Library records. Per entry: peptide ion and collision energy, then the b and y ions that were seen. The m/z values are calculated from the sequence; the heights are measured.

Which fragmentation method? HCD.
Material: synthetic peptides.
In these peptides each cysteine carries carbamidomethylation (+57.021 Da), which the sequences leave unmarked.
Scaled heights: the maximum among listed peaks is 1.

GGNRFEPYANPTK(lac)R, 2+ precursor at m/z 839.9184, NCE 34
175.119 0.416 = y1 / 375.235 0.084 = y2 / 379.683 0.048 = b7^2 / 385.194 0.181 = b4 / 496.733 0.044 = b9^2
573.336 0.235 = y4 / 661.305 0.382 = b6 / 687.378 0.111 = y5 / 725.875 0.097 = y11^2 / 758.416 0.082 = y6
921.421 0.053 = b8 / 992.458 0.158 = b9 / 1018.532 1.000 = y8 / 1106.501 0.400 = b10 / 1147.574 0.219 = y9
1294.643 0.307 = y10 / 1304.602 0.127 = b12 / 1504.718 0.099 = b13

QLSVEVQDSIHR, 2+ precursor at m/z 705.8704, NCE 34
175.119 0.779 = y1 / 242.150 0.278 = b2 / 312.178 0.081 = y2 / 329.182 0.133 = b3 / 428.250 0.056 = b4
492.249 0.079 = y8^2 / 512.294 0.375 = y4 / 627.321 0.269 = y5 / 755.379 0.450 = y6 / 854.448 0.540 = y7
983.490 0.694 = y8 / 1082.559 0.259 = y9 / 1169.591 1.000 = y10 / 1282.675 0.062 = y11

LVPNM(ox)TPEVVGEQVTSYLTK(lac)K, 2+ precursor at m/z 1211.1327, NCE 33
147.113 0.079 = y1 / 347.229 0.706 = y2 / 448.277 0.440 = y3 / 561.361 0.237 = y4 / 724.424 0.184 = y5
811.456 0.141 = y6 / 912.504 0.368 = y7 / 997.502 0.097 = b9 / 1011.572 0.163 = y8 / 1096.571 0.177 = b10
1105.057 0.195 = y19^2 / 1139.631 0.140 = y9 / 1268.673 0.134 = y10 / 1325.695 1.000 = y11 / 1424.763 0.386 = y12
1523.832 0.193 = y13 / 1749.927 0.709 = y15

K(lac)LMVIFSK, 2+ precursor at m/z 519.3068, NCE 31
147.113 0.304 = y1 / 234.145 0.361 = y2 / 314.207 0.462 = b2 / 329.204 0.058 = b5^2 / 381.213 0.557 = y3
445.248 0.291 = b3 / 446.254 0.024 = b7^2 / 494.297 0.434 = y4 / 544.316 0.145 = b4 / 593.366 0.177 = y5
657.400 0.036 = b5 / 724.406 1.000 = y6 / 837.490 0.352 = y7

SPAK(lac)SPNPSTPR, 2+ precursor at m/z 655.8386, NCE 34
175.119 0.867 = y1 / 185.092 0.278 = b2 / 256.129 0.240 = b3 / 428.220 0.218 = y8^2 / 456.245 0.202 = b4
543.277 0.179 = b5 / 557.304 0.220 = y5 / 768.400 0.934 = y7 / 855.432 1.000 = y8 / 1055.548 0.492 = y9
1126.585 0.426 = y10

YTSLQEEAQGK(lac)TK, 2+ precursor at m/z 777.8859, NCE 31
147.113 0.861 = y1 / 248.160 0.639 = y2 / 265.118 1.000 = b2 / 352.150 0.290 = b3 / 417.222 0.028 = y7^2
465.234 0.061 = b4 / 505.298 0.789 = y4 / 602.314 0.024 = y10^2 / 633.357 0.321 = y5 / 654.309 0.178 = b11^2
704.394 0.829 = y6 / 722.336 0.147 = b6 / 833.436 0.474 = y7 / 962.479 0.670 = y8 / 1090.537 0.337 = y9
1290.654 0.161 = y11 / 1307.611 0.019 = b11

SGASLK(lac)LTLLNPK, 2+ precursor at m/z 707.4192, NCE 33
145.061 0.212 = b2 / 147.113 0.125 = y1 / 216.098 0.309 = b3 / 244.166 0.655 = y2 / 303.130 0.225 = b4
358.208 0.479 = y3 / 416.214 0.152 = b5 / 471.293 0.207 = y4 / 499.816 0.066 = y8^2 / 556.358 0.044 = y9^2
584.377 0.216 = y5 / 616.330 0.061 = b6 / 685.424 0.691 = y6 / 729.414 0.039 = b7 / 798.508 1.000 = y7
998.624 0.786 = y8 / 1111.708 0.253 = y9 / 1198.741 0.165 = y10